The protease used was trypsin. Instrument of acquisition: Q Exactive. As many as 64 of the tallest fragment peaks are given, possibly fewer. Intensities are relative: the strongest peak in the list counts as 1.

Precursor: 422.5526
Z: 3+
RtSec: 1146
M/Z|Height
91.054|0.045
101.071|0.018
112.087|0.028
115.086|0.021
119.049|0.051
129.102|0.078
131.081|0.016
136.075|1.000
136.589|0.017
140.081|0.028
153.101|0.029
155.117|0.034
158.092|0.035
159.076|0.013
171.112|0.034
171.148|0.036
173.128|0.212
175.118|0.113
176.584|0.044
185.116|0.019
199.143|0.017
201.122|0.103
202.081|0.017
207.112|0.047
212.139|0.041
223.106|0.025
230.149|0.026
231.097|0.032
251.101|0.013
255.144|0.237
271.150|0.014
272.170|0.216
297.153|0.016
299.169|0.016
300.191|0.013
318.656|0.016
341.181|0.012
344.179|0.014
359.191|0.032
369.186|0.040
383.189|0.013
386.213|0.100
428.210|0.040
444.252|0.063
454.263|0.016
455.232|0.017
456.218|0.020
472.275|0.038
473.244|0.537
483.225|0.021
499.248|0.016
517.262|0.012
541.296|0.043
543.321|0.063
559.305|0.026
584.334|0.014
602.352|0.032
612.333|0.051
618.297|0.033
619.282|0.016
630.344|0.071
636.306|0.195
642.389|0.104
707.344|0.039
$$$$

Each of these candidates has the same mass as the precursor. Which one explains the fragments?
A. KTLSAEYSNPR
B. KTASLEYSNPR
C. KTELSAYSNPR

Answer: C
The matched b and y ions number 9 for A, 9 for B and 13 for C.

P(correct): 0.99
Ion assignments: y1 (175.12), y2 (272.17), y2(2+) (136.59), y3 (386.21), y4 (473.24), y5 (636.31), y5(2+) (318.66), y6 (707.34), b2 (230.15), b3 (359.19), b4 (472.28), b5 (559.31), b6 (630.34), y1-NH3 (158.09), y2-NH3 (255.14), y3-NH3 (369.19), y4-H2O (455.23), y4-NH3 (456.22), y5-H2O (618.30), y5-NH3 (619.28), b2-H2O (212.14), b3-H2O (341.18), b4-H2O (454.26), b5-H2O (541.30), b5-H2O(2+) (271.15), b6-H2O (612.33), a6 (602.35), internal SA-CO (131.08), internal SA (159.08), internal LS-CO (173.13), internal LS (201.12), internal SN (202.08), internal YS-CO (223.11), internal TE (231.10), internal YS (251.10), internal TEL (344.18), R-NH3 immonium (112.09), Y immonium (136.08)